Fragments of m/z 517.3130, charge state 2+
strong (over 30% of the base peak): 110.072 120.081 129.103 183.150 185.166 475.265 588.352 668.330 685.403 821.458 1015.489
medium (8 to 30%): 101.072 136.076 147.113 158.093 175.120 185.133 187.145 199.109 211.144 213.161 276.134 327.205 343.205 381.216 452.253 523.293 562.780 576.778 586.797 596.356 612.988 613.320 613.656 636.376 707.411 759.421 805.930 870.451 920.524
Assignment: IVNAIAAYAK
Probability: 0.90
Could also be: none found
Calculated monoisotopic mass: 1032.5968 Da
Mass error: +14.2 ppm
Matched intensity: 32%
Protein's organism: Acididesulfobacillus acetoxydans
Neutral mass: 1032.611 Da
Residues whose order the peaks leave open: Y8-A9
Fragment annotation: y1-18 at 129.103, a2 at 185.166, y8 at 821.458, y5 at 523.293, b2 at 213.161, y7 at 707.411, y6 at 636.376, y9 at 920.524, y1 at 147.113, y4 at 452.253, Imm-Y at 136.076, b3 at 327.205, y3 at 381.216

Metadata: Sample: Acididesulfobacillus acetoxydans. Recorded for this sample: strain: DSM 29876; material: cells; medium: anoxic basal medium with glycerol and yeast extract; time: mid-exponential phase; treatment: nitrate as electron acceptor (20 mM nitrate). The digest was prepared with trypsin. Precursors were fragmented using HCD; instrument: Orbitrap Exploris 480.